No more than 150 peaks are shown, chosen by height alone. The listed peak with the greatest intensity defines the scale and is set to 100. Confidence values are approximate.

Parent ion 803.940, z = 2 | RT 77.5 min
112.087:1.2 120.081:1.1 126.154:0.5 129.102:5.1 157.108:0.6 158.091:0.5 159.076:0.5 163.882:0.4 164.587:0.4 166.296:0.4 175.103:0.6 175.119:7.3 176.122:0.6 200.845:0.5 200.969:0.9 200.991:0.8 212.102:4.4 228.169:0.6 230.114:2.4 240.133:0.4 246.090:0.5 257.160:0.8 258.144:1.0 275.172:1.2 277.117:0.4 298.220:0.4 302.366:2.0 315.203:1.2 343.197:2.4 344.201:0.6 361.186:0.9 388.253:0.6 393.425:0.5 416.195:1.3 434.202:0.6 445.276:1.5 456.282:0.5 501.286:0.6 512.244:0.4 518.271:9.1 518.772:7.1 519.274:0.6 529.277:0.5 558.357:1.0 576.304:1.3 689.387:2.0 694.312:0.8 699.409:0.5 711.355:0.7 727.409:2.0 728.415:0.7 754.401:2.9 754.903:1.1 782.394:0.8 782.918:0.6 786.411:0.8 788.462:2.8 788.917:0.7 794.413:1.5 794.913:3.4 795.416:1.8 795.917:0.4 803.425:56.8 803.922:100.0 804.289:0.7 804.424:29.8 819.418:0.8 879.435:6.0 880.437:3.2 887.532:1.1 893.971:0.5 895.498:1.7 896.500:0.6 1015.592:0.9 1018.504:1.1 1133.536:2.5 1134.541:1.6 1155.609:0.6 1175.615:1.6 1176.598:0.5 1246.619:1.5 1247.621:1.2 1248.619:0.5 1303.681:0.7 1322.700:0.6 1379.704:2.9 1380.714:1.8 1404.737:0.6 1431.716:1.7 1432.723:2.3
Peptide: VKGFC[Carbamidomethyl]QVVISSNLR (0.99)
Modified residues: carbamidomethylation on C5
Molecular formula: C70H119N21O20S
Theoretical neutral mass: 1605.8661 Da
Matched intensity: 13%
Cleavages seen: 10 of 13
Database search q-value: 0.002
Order not shown by the fragments: S10-L13
Peak annotations: 112.087 [imm. R-NH3], 120.081 [imm. F], 157.108 [y1-H2O], 158.091 [y1-NH3], 175.119 [y1], 176.122 [y1 iso1], 228.169 [b2], 576.304 [y5], 689.387 [y6], 754.401 [y13++], 754.903 [y13++ iso1], 788.462 [y7], 794.913 [prec-H2O++], 795.416 [prec-H2O++ iso1], 795.917 [prec-H2O++ iso2], 819.418 [b7], 887.532 [y8], 1015.592 [y9], 1175.615 [y10], 1322.700 [y11], 1379.704 [y12], 1380.714 [y12 iso1], 1432.723 [b13]

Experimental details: The study's record names Mus musculus and Rattus norvegicus. Conditions of this sample: material: brain membrane fraction; treatment: none (input membranes); method: Q Exactive HF-X, HCD top25. Proteolytic enzyme: trypsin. Method used for fragmentation: HCD.